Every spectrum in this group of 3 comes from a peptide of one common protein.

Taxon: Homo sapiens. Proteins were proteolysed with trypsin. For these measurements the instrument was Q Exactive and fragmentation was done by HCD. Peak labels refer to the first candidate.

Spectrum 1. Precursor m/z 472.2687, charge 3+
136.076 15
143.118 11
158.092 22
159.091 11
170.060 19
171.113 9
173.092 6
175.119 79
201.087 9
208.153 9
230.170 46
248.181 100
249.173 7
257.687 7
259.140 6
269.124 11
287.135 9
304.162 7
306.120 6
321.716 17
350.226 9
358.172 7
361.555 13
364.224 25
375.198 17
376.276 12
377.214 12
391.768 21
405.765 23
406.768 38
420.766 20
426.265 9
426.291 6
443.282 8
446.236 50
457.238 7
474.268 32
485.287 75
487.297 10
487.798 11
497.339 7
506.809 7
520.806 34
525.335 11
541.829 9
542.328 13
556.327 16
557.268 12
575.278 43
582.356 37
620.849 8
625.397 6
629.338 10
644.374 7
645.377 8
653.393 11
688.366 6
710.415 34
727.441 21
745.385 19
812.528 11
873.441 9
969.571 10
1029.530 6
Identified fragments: 175.12: y_1; 304.16: y_2; 375.20: y_3; 446.24: y_4; 575.28: y_5; 688.37: y_6; 745.39: y_7; 873.44: y_9; 1029.53: y_11; 727.44: b_6; 364.22: b_6++; 420.77: b_7++; 969.57: b_8; 485.29: b_8++; 520.81: b_9++; 556.33: b_10++; 620.85: b_11++; 158.09: y_1-NH3; 287.14: y_2-NH3; 358.17: y_3-NH3; 557.27: y_5-H2O; 426.27: b_2-NH3; 525.34: b_3-NH3; 582.36: b_4-NH3; 653.39: b_5-NH3; 710.42: b_6-NH3; 143.12: int. GL-CO; 171.11: int. GL; 173.09: int. EA-CO; 201.09: int. EA; 230.17: tag ion
Hits:
* [TMT6plex]-RGVGAGLEAAER 99%

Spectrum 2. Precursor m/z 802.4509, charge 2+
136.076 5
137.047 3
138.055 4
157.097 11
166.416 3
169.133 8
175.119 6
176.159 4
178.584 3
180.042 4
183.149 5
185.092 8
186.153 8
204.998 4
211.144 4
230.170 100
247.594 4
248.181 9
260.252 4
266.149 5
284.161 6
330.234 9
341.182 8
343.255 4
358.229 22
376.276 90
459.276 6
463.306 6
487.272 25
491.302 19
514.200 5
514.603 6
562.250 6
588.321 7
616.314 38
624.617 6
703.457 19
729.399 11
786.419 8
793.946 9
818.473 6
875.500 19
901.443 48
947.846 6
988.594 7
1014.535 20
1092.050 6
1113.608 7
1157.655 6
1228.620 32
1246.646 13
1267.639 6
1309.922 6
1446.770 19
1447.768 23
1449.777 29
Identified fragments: 376.28: y_1; 491.30: y_2; 703.46: y_4; 818.47: y_5; 875.50: y_6; 988.59: y_7; 358.23: b_1; 487.27: b_2; 616.31: b_3; 729.40: b_4; 786.42: b_5; 901.44: b_6; 1014.54: b_7; 1113.61: b_8; 1228.62: b_9; 330.23: a_1; 459.28: a_2; 588.32: a_3; 793.95: precursor-NH3++; 230.17: tag ion
Hits:
* [TMT6plex]-QEELGDLVDK[TMT6plex] 99%

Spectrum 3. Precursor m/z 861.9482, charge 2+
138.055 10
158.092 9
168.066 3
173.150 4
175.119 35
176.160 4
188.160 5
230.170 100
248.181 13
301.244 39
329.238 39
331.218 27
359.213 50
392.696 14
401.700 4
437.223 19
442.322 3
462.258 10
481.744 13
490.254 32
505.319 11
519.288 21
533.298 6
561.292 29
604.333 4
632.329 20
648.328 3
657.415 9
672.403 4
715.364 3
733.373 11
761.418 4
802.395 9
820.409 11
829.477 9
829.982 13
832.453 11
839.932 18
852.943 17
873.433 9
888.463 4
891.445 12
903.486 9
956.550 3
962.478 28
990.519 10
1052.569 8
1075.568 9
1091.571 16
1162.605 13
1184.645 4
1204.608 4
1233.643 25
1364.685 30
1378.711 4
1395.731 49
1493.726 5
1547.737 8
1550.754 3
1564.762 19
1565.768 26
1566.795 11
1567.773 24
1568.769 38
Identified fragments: 175.12: y_1; 519.29: y_5; 648.33: y_6; 761.42: y_7; 832.45: y_8; 903.49: y_9; 990.52: y_10; 1091.57: y_11; 1162.61: y_12; 1233.64: y_13; 1364.69: y_14; 359.21: b_1; 490.25: b_2; 561.29: b_3; 632.33: b_4; 733.37: b_5; 820.41: b_6; 891.45: b_7; 962.48: b_8; 1075.57: b_9; 1204.61: b_10; 158.09: y_1-NH3; 715.36: b_5-H2O; 802.40: b_6-H2O; 873.43: b_7-H2O; 331.22: a_1; 462.26: a_2; 533.30: a_3; 604.33: a_4; 852.94: precursor-H2O++; 230.17: tag ion
Hits:
* [TMT6plex]-EMAATSAAIETATAR 99%

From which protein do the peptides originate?
Huntingtin-interacting protein 1 (HIP1, O00291).

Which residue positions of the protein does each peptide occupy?
RGVGAGLEAAER (22-33), QEELGDLVDK (776-785), EMAATSAAIETATAR (786-800).

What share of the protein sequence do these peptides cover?
The protein has 1037 residues and they cover 37 of them (4%).